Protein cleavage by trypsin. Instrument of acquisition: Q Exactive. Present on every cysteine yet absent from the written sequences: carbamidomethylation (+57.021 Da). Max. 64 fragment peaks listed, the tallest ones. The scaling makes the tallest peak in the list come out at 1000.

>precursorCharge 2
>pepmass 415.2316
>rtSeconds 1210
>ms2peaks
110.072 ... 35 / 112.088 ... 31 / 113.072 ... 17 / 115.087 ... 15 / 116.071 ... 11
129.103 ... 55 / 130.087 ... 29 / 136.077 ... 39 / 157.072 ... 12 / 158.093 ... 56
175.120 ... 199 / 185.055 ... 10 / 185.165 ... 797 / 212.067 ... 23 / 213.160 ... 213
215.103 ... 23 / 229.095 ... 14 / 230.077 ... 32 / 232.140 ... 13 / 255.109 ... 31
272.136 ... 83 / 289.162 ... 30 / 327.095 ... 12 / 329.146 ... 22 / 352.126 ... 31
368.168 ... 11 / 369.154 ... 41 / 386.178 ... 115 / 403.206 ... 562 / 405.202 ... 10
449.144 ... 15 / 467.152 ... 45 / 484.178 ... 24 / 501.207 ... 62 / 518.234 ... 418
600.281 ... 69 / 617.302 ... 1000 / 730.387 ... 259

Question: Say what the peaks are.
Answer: y(1) (175.120), y(2) (289.162), y(3) (403.206), y(4) (518.234), y(5) (617.302), y(6) (730.387), b(2) (213.160), y(1)-17 (158.093), y(2)-17 (272.136), y(3)-17 (386.178), y(4)-17 (501.207), y(5)-17 (600.281), a(2) (185.165), int VD (215.103), int NN (229.095), int DN (230.077), int VDN (329.146), imm(R-17) (112.088)

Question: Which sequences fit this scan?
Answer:
1. VLVDNNR	99%

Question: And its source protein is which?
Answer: DUF1565 domain-containing protein (HMPREF9195_00873, A0AA87NR68, Treponema medium), residues 307 to 313; it is shared, with other genes numbering 1.

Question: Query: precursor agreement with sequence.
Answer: The error is +4.0 ppm, given a calculated m/z of 415.2300.

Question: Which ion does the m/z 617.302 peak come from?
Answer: m/z 617.302 represents y(5), namely the last 5 residues (VDNNR), charge 1+.

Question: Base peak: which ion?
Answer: The peak at m/z 617.302 belongs to y(5), i.e. the last 5 residues (VDNNR), charge 1+.